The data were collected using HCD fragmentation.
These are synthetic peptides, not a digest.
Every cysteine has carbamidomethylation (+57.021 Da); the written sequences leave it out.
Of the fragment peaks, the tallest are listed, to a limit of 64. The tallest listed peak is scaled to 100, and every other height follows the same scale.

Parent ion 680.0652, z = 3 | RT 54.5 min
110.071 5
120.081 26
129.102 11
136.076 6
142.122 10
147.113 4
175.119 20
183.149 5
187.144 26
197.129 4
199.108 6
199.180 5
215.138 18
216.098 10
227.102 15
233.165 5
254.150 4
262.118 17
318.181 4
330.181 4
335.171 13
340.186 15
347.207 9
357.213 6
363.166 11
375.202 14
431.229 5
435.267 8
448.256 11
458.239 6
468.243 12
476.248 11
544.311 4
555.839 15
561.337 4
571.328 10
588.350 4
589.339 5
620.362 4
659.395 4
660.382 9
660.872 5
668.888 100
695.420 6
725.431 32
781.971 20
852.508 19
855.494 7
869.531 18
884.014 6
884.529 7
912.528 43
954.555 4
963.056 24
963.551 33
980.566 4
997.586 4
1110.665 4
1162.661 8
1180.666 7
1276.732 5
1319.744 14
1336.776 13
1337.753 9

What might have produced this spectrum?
{"ITGGFLLPELQPLAGSLRR": 0.99}

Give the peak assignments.
imm. F at 120.081, y1 at 175.119, a2 at 187.144, b2-18 at 197.129, int. PE-28 at 199.108, b2 at 215.138, int. TGG at 216.098, int. PE at 227.102, b3-18 at 254.150, int. GGF at 262.118, int. GFL at 318.181, int. LPE at 340.186, int. TGGF at 363.166, int. GGFL at 375.202, y8^2+ at 435.267, a5 at 448.256, b5-18 at 458.239, int. PELQ at 468.243, b5 at 476.248, y10^2+ at 555.839, a6 at 561.337, b6-18 at 571.328, y5 at 588.350, b6 at 589.339, y11^2+ at 620.362, y6 at 659.395, y12-17^2+ at 660.382, y12^2+ at 668.888, y13^2+ at 725.431, y14^2+ at 781.971, y8-17 at 852.508, y15^2+ at 855.494, y8 at 869.531, y16^2+ at 884.014, y17^2+ at 912.528, y18^2+ at 963.056, y18^2+ M+1 at 963.551, y9-17 at 980.566, y9 at 997.586, y10 at 1110.665, y12-17 at 1319.744, y12 at 1336.776

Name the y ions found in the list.
y1, y5, y6, y8, y9, y10, y11, y12, y13, y14, y15, y16, y17 and y18.

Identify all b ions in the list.
b2, b5 and b6.

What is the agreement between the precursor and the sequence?
We calculate m/z 680.0651, so the error is +0.1 ppm.